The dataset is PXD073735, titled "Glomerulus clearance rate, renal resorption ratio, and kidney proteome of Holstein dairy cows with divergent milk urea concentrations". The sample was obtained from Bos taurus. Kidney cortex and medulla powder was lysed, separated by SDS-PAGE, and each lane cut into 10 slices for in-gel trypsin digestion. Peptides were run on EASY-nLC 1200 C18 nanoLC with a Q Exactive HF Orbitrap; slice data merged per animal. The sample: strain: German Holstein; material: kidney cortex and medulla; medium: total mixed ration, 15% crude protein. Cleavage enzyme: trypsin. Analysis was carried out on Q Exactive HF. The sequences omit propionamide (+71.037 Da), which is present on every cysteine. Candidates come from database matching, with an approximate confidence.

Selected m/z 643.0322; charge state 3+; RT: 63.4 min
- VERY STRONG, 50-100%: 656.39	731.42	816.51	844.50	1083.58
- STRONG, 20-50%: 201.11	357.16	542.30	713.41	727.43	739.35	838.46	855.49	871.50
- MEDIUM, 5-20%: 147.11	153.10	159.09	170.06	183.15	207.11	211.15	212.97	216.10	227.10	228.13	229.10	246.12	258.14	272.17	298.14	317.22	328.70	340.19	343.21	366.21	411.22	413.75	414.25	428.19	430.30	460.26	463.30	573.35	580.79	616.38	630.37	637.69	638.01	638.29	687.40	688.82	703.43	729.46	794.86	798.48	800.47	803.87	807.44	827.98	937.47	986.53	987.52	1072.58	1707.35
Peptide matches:
1) RFVGLGTLPMQAPELAVK (0.99)
Formula: C88H147N23O23S; Calculated monoisotopic mass: 1926.0761 Da; Error: -0.7 ppm; Matched intensity: 67%; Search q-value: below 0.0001; Protein match: 2-amino-3-carboxymuconate-6-semialdehyde decarboxylase (ACMSD, Q0II68); Protein positions: 110-127; Taxon: Bos taurus; Residues whose order the peaks leave open: R1-G4, P13-E14, A16-V17
Peak labels: y1 (147.11), y3 (317.22), y4 (430.30), y6 (656.39), y6(2+) (328.70), y7 (727.43), y8 (855.49), y9 (986.53), y10 (1083.58), y10(2+) (542.30), b4 (460.26), b5 (573.35), b6 (630.37), b7 (731.42), b7(2+) (366.21), b8 (844.50), b10 (1072.58), y8-17 (838.46), b7-18 (713.41), b8-18(2+) (413.75), a8 (816.51), PM-28 internal (201.11), PE internal (227.10), GLG internal (228.13), PM internal (229.10), APE internal (298.14), PEL internal (340.19), PMQ internal (357.16), APEL internal (411.22), PMQA internal (428.19)